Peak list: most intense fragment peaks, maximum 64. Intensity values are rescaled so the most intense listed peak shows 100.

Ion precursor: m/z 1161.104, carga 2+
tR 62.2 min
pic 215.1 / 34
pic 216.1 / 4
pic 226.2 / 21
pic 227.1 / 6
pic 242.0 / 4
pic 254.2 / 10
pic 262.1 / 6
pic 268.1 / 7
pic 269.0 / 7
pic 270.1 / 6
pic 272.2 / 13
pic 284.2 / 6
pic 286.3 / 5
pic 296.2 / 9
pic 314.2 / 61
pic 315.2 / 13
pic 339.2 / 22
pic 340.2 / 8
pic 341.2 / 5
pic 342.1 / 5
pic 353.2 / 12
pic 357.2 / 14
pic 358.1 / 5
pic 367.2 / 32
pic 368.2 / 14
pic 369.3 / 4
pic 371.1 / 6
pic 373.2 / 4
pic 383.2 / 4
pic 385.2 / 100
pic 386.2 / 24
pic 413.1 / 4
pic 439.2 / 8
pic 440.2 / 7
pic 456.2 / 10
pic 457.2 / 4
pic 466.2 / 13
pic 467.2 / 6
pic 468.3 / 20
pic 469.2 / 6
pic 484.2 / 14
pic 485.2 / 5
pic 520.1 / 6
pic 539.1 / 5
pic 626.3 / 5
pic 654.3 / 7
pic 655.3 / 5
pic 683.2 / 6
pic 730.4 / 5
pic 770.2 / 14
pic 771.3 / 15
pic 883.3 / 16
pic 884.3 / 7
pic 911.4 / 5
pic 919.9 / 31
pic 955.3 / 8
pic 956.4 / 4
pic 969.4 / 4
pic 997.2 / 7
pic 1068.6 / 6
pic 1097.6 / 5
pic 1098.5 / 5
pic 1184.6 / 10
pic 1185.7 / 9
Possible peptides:
- TLVAVPQLEWSTIISYEEDK	99%
Chemical formula: C106H165N23O35
Share of listed intensity explained: 59%
Cleavages seen: 11 of 19
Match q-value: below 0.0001
Residues whose order the peaks leave open: T1-L2, P6-W10, T12-I13, D19-K20
Ion assignments: [(215.1, "b2"), (262.1, "y2"), (286.3, "a3"), (296.2, "b3-H2O"), (314.2, "b3"), (357.2, "a4"), (367.2, "b4-H2O"), (373.2, "y3-H2O"), (385.2, "b4"), (386.2, "b4 isotope"), (456.2, "a5"), (466.2, "b5-H2O"), (467.2, "b5-H2O isotope"), (484.2, "b5"), (485.2, "b5 isotope"), (520.1, "y4"), (683.2, "y5"), (770.2, "y6"), (883.3, "y7"), (884.3, "y7 isotope"), (919.9, "y15++"), (1097.6, "y9"), (1184.6, "y10"), (1185.7, "y10 isotope")]

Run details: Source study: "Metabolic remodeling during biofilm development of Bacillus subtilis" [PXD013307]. Sample: Bacillus subtilis subsp. subtilis NCIB 3610 = ATCC 6051 = DSM 10. Experimental condition: strain: NCIB 3610; material: pellicle biofilm cells; time: 28 h. Protease: trypsin. The peptide ions were fragmented by HCD. Fragments were measured at unit resolution, so match them within 0.5 m/z.